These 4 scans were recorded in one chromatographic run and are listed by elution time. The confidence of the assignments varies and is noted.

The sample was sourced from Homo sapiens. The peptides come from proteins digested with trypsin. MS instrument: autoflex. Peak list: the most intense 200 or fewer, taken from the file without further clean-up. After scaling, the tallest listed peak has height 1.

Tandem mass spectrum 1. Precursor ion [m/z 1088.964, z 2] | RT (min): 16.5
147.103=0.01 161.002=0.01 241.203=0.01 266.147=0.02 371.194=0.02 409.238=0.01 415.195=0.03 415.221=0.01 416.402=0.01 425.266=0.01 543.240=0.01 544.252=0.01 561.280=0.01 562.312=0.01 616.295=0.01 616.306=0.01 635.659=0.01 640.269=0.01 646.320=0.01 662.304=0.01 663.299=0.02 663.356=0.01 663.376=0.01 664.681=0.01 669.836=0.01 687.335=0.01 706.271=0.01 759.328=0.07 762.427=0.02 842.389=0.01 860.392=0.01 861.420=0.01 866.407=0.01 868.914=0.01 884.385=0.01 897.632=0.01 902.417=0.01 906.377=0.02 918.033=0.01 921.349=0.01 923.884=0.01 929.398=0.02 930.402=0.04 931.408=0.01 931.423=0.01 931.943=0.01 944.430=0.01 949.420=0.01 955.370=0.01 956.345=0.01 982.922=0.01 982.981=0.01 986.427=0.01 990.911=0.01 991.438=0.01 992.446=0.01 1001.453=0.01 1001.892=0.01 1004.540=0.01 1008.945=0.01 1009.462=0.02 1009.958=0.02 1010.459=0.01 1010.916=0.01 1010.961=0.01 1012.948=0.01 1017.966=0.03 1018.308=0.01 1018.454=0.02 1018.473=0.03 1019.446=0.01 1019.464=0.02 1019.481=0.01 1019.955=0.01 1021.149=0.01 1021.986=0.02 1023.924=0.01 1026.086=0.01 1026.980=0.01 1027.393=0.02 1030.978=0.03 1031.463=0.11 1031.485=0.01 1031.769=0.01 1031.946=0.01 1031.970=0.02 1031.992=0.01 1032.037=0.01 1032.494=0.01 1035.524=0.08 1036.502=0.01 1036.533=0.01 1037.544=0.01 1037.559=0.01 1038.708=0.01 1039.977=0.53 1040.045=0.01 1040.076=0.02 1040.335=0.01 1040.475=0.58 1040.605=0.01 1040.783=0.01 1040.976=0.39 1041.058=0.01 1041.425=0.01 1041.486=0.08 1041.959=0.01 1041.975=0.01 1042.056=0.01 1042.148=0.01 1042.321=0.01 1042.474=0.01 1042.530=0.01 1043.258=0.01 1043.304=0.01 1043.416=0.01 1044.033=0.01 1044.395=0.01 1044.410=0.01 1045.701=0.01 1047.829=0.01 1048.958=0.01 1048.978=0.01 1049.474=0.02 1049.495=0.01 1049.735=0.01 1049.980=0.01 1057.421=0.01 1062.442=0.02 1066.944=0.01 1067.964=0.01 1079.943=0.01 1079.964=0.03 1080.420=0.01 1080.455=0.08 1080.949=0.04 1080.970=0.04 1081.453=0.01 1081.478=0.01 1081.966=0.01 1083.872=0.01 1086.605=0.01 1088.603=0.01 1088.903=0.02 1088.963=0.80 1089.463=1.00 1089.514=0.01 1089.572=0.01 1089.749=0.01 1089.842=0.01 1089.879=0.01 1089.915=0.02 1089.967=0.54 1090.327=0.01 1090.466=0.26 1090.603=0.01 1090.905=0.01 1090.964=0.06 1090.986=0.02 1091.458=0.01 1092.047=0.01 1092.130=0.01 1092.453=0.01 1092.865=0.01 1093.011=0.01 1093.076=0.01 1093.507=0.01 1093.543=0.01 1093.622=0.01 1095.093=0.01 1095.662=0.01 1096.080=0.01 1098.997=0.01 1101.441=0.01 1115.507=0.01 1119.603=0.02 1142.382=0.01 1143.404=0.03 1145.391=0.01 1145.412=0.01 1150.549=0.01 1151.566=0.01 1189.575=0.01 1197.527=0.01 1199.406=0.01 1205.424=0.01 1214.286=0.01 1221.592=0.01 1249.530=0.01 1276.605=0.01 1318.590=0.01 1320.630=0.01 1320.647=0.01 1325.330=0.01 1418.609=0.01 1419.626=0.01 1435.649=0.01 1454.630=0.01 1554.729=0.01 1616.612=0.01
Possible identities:
#1 REEQTDTS(ph)DGESVTHHIR: 65%
#2 REEQTDT(ph)SDGESVTHHIR: 30%
Source protein: Guanine nucleotide-binding protein-like 1 (GNL1, P36915)
Taxon: Homo sapiens
Precursor neutral mass: 2175.913 Da
Explained peaks under the best match: 415.195 [b3], 425.266 [y3], 562.312 [y4], 663.376 [y5], 759.328 [b6], 762.427 [y6], 860.392 [b7], 929.398 [b8-H3PO4], 1001.892 [b17 2+], 1010.916 [y17 2+], 1027.393 [b8], 1035.524 [y9], 1036.533 [y9 iso1], 1039.977 [precursor-H3PO4 2+], 1044.410 [b9-H3PO4], 1079.964 [precursor-H2O 2+], 1080.455 [precursor-NH3 2+], 1080.949 [precursor-NH3 2+ iso1], 1081.453 [precursor-NH3 2+ iso2], 1088.963 [precursor 2+], 1089.463 [precursor 2+ iso1], 1101.441 [b10-H3PO4], 1142.382 [b9], 1150.549 [y10], 1199.406 [b10], 1320.647 [y12-H3PO4], 1418.609 [y12], 1435.649 [y13-H3PO4]

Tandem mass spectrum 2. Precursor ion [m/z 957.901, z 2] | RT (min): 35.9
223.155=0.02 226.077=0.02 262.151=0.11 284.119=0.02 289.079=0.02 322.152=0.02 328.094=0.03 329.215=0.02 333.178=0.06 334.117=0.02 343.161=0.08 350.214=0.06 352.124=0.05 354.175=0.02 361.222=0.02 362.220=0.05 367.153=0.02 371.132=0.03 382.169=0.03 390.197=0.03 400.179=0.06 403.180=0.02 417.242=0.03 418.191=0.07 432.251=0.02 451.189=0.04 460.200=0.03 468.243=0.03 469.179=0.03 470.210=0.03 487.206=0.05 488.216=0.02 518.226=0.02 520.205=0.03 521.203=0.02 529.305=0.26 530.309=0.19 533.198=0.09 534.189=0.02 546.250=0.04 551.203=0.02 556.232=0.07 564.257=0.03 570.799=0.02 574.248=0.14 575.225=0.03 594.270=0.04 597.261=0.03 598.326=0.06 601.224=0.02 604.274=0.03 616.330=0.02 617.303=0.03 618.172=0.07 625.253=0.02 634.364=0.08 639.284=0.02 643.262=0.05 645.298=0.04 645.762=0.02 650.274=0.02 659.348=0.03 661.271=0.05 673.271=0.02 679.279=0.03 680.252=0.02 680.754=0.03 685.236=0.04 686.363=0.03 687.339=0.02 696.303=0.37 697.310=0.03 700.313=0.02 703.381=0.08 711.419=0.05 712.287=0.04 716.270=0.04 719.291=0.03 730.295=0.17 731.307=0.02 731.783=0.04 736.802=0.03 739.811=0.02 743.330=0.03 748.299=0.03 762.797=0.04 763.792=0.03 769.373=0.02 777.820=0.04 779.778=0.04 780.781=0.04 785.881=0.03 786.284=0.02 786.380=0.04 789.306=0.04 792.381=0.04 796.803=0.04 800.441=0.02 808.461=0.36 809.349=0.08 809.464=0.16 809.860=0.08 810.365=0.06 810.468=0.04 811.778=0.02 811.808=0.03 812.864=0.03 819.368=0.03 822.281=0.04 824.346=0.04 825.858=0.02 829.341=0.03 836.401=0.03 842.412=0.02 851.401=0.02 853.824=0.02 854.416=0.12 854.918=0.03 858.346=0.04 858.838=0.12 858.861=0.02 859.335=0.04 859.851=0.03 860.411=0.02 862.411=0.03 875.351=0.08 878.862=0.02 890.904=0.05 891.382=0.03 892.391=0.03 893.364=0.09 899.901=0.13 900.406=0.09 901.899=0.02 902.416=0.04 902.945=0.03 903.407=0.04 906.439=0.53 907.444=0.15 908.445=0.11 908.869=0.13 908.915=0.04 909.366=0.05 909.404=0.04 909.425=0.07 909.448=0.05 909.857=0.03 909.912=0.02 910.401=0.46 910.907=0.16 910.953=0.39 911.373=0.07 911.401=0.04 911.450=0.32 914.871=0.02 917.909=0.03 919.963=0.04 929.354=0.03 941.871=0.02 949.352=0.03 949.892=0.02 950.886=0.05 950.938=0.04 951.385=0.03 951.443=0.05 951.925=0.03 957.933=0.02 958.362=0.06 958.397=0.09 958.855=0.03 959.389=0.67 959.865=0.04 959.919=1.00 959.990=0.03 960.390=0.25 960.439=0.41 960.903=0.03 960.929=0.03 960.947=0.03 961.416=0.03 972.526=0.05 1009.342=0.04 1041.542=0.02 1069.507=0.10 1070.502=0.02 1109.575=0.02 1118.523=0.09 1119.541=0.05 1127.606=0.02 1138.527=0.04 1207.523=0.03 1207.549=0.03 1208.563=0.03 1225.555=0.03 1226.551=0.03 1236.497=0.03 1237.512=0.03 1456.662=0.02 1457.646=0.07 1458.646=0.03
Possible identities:
#1 SSSVGSSSS(ph)YPIS(ph)PAVSR: 75%
#2 SSSVGSSS(ph)SYPIS(ph)PAVSR: 10%
#3 SSSVGSS(ph)SSYPIS(ph)PAVSR: 5%
#4 SSSVGS(ph)SSSYPIS(ph)PAVSR: 5%
Source protein: Plectin (PLEC, Q15149)
Taxon: Homo sapiens
Precursor neutral mass: 1913.787 Da
Explained peaks under the best match: 262.151 [y2], 343.161 [b4-H2O], 361.222 [y3], 390.197 [a5], 400.179 [b5-H2O], 418.191 [b5], 432.251 [y4], 487.206 [b6-H2O], 529.305 [y5], 530.309 [y5 iso1], 574.248 [b7-H2O], 598.326 [y6-H3PO4], 645.298 [PIS(ph)PAV internal], 661.271 [b8-H2O], 679.279 [b8], 696.303 [y6], 697.310 [y6 iso1], 700.313 [y13-H3PO4 2+], 711.419 [y7-H3PO4], 748.299 [b9-H3PO4], 777.820 [y14 2+], 808.461 [y8-H3PO4], 809.464 [y8-H3PO4 iso1], 810.468 [y8-H3PO4 iso2], 906.439 [y8], 907.444 [y8 iso1], 908.445 [y8 iso2], 908.915 [precursor-H3PO4 2+], 911.373 [b10-H3PO4], 1009.342 [b10], 1069.507 [y9], 1070.502 [y9 iso1], 1138.527 [y10-H3PO4], 1225.555 [y11-H3PO4], 1226.551 [y11-H3PO4 iso1], 1236.497 [y10]

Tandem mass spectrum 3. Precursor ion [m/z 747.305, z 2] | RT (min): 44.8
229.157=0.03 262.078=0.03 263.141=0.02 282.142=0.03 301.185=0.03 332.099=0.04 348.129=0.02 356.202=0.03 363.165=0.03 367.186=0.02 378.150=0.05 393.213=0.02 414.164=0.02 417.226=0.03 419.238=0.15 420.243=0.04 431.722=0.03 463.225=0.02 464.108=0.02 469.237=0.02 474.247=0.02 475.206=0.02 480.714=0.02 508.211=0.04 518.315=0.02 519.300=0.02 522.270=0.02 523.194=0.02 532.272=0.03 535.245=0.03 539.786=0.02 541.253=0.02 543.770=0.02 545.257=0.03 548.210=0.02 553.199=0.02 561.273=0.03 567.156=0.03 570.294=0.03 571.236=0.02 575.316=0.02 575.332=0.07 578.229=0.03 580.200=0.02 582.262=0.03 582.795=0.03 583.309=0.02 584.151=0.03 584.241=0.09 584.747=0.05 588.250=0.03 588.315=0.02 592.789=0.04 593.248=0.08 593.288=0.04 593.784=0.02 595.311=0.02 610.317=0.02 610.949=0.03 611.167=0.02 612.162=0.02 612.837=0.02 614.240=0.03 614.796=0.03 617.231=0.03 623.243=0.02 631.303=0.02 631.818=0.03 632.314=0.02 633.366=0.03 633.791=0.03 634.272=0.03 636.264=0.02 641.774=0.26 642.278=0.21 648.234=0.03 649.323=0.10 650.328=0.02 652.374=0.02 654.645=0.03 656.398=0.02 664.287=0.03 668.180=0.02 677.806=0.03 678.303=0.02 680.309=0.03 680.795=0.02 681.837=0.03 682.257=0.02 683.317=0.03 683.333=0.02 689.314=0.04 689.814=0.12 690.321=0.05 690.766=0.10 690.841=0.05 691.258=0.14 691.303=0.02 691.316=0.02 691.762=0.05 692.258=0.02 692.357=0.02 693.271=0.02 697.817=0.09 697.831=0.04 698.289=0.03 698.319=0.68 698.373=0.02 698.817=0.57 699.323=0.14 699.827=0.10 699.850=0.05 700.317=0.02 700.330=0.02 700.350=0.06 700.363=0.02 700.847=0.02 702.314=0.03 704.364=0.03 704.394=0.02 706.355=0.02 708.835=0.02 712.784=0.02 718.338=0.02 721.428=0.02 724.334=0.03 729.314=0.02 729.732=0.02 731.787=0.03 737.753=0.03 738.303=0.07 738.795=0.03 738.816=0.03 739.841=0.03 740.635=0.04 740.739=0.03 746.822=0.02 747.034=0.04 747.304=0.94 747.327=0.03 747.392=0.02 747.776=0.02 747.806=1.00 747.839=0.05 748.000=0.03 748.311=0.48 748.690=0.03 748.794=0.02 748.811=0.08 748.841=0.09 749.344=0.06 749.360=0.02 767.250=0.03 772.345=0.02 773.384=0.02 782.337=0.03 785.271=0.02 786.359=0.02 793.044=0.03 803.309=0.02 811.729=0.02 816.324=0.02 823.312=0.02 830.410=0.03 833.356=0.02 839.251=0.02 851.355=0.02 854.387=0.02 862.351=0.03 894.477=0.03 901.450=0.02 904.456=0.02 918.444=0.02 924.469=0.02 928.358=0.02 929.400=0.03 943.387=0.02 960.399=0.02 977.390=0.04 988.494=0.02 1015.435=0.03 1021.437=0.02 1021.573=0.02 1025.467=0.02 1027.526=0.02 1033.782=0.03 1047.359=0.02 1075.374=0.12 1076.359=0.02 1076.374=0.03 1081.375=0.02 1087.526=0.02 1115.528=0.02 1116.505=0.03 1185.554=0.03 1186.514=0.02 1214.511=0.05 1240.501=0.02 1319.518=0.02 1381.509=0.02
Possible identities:
#1 LPS(ph)TSGS(ph)EGVPFR: 35%
#2 LPST(ph)SGS(ph)EGVPFR: 25%
#3 LPS(ph)TS(ph)GSEGVPFR: 15%
#4 LPST(ph)S(ph)GSEGVPFR: 15%
Source protein: Ephrin type-A receptor 2 (EPHA2, P29317)
Taxon: Homo sapiens
Precursor neutral mass: 1492.595 Da
Explained peaks under the best match: 378.150 [b3], 419.238 [y3], 420.243 [y3 iso1], 508.211 [y9 2+], 518.315 [y4], 548.210 [b5-H2O], 575.332 [y5], 593.248 [y11-H3PO4 2+], 623.243 [b6], 641.774 [y12-H3PO4 2+], 642.278 [y12-H3PO4 2+ iso1], 682.257 [y12-NH3 2+], 690.766 [y12 2+], 698.319 [precursor-H3PO4 2+], 698.817 [precursor-H3PO4 2+ iso1], 699.323 [precursor-H3PO4 2+ iso2], 699.827 [precursor-H3PO4 2+ iso3], 704.364 [y6], 738.303 [precursor-H2O 2+], 738.795 [precursor-NH3 2+], 747.304 [precursor 2+], 773.384 [y7-H3PO4], 830.410 [y8-H3PO4], 977.390 [b10-H3PO4], 1015.435 [y9], 1075.374 [b10], 1076.374 [b10 iso1], 1319.518 [b12]

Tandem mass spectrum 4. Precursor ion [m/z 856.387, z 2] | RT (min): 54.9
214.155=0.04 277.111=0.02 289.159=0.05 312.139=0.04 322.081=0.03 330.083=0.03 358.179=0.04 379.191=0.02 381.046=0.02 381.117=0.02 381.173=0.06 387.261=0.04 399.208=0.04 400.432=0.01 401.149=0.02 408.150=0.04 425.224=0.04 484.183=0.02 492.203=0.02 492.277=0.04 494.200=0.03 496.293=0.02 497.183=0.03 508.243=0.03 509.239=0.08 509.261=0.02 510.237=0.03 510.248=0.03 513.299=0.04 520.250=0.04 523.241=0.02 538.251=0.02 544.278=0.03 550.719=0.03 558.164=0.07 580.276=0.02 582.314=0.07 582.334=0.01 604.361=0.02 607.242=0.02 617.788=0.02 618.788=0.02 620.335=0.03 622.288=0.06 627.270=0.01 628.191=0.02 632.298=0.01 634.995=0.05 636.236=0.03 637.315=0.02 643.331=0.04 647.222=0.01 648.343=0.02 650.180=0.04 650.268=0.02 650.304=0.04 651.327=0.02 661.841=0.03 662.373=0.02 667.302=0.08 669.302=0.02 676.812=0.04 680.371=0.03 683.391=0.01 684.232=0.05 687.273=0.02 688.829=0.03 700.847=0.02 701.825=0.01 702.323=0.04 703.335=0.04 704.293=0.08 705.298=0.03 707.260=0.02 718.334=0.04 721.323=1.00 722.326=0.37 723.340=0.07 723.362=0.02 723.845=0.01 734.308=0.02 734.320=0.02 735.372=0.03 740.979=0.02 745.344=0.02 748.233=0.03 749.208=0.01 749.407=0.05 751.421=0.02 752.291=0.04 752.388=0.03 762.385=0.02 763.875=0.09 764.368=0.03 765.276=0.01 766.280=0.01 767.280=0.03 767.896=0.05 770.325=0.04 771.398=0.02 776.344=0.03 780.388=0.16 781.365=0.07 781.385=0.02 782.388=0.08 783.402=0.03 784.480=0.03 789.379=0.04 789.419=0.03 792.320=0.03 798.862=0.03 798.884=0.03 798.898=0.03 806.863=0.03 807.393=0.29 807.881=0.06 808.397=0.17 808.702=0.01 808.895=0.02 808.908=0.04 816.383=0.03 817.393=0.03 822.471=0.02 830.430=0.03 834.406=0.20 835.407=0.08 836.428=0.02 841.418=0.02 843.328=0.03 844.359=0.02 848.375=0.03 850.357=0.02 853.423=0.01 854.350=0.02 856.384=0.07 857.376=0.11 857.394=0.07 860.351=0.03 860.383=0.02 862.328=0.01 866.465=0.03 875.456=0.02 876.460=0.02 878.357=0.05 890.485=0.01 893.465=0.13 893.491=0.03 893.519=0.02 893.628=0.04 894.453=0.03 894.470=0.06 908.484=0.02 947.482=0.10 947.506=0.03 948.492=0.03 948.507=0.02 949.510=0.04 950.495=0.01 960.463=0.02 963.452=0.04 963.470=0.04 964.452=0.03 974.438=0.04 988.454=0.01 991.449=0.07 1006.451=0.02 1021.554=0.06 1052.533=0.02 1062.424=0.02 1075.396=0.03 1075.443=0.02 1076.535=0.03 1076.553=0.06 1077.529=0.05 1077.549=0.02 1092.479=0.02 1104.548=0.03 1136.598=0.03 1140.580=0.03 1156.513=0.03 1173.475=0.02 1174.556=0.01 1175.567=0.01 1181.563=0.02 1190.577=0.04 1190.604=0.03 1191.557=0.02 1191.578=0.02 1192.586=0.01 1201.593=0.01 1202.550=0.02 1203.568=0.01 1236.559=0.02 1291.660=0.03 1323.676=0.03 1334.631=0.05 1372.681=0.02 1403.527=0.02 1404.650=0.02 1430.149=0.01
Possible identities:
#1 SGPS(ph)LNELIPDGYNR: 90%
#2 S(ph)GPSLNELIPDGYNR: 5%
Backbone bonds with an ion: 7 of 14
Source protein: Protein ELYS (AHCTF1, Q8WYP5)
Taxon: Homo sapiens
Precursor neutral mass: 1710.759 Da
Explained peaks under the best match: 289.159 [y2], 322.081 [GPS(ph) internal], 509.239 [y4], 538.251 [b6-H3PO4], 607.242 [y5-NH3], 636.236 [b6], 643.331 [y11-H2O 2+], 667.302 [b7-H3PO4], 704.293 [y6-NH3], 705.298 [y6-NH3 iso1], 721.323 [y6], 722.326 [y6 iso1], 734.308 [PS(ph)LNEL internal], 735.372 [y13-H3PO4 2+], 763.875 [y14-H3PO4 2+], 765.276 [b7], 780.388 [b8-H3PO4], 781.385 [b8-H3PO4 iso1], 807.393 [precursor-H3PO4 2+], 816.383 [y7-H2O], 817.393 [y7-H2O iso1], 834.406 [y7], 835.407 [y7 iso1], 856.384 [precursor 2+], 860.351 [b8-H2O], 878.357 [b8], 893.465 [b9-H3PO4], 947.506 [y8], 948.507 [y8 iso1], 963.452 [a9], 964.452 [a9 iso1], 991.449 [b9], 1076.535 [y9], 1190.577 [y10], 1191.578 [y10 iso1], 1192.586 [y10 iso2], 1372.681 [y12-H3PO4]